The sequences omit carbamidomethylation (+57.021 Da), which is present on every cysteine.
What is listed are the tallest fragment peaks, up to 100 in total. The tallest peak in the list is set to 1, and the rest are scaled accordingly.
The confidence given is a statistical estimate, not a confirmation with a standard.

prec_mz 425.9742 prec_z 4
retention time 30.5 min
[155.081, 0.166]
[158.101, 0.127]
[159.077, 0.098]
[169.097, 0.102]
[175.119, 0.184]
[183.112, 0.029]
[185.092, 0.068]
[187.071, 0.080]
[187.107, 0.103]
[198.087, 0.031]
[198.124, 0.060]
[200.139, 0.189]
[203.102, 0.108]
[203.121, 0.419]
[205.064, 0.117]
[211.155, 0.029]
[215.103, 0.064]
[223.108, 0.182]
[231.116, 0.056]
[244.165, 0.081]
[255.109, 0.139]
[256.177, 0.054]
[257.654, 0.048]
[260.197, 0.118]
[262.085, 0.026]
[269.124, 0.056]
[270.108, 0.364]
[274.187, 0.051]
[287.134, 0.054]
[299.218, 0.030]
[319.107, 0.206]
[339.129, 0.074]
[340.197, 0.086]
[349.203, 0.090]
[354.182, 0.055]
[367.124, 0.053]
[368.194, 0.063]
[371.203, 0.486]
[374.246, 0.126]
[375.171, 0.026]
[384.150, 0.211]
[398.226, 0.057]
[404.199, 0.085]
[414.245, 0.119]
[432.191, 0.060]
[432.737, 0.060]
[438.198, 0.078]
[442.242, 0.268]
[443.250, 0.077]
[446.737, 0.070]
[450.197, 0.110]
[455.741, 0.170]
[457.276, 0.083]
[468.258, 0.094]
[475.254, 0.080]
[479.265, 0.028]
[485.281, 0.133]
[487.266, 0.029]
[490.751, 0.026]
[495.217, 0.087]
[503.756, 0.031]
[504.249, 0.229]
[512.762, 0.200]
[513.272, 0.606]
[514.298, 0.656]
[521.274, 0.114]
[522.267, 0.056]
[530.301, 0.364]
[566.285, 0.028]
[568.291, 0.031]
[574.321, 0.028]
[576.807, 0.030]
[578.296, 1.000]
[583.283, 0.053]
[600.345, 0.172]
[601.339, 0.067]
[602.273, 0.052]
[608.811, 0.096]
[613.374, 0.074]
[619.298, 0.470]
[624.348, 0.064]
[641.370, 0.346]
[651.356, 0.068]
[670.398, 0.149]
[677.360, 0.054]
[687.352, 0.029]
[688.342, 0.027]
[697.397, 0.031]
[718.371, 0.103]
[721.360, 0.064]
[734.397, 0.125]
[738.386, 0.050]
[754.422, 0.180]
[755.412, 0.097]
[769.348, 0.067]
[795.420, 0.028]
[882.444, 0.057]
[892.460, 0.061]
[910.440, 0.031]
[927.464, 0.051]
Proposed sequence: RVDAAKPGDNVGM(+15.99)NIK
Probability: 99%
PTMs: oxidation on M13 | Formula: C70H121N23O24S | Calculated monoisotopic mass: 1699.8676 Da | Precursor mass error: +0.1 ppm | Intensity explained: 47% | Bonds covered: 11 of 15 | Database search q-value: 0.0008 | Measured neutral mass: 1699.868 Da | Residues whose order the peaks leave open: R1-V2, P7-G8, M13-N14, I15-K16
Fragment ions: 256.177 = b2, 260.197 = y2, 270.108 = PGD internal, 319.107 = GM(+15.99)N internal, 354.182 = b3-NH3, 371.203 = b3, 375.171 = M(+15.99)NI internal, 384.150 = PGDN internal, 398.226 = b8^2, 414.245 = a4, 432.191 = GM(+15.99)NI internal, 442.242 = b4, 446.737 = b9-H2O^2, 455.741 = b9^2, 457.276 = y4-CH4SO, 485.281 = a5, 503.756 = b10-H2O^2, 504.249 = y4-NH3, 512.762 = b10^2, 513.272 = b5, 514.298 = y5-CH4SO, 521.274 = y4, 578.296 = y5, 613.374 = a6, 624.348 = b6-NH3, 641.370 = b6, 677.360 = y6, 892.460 = b9-H2O

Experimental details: Proteolytic enzyme: trypsin. The instrument was Q Exactive.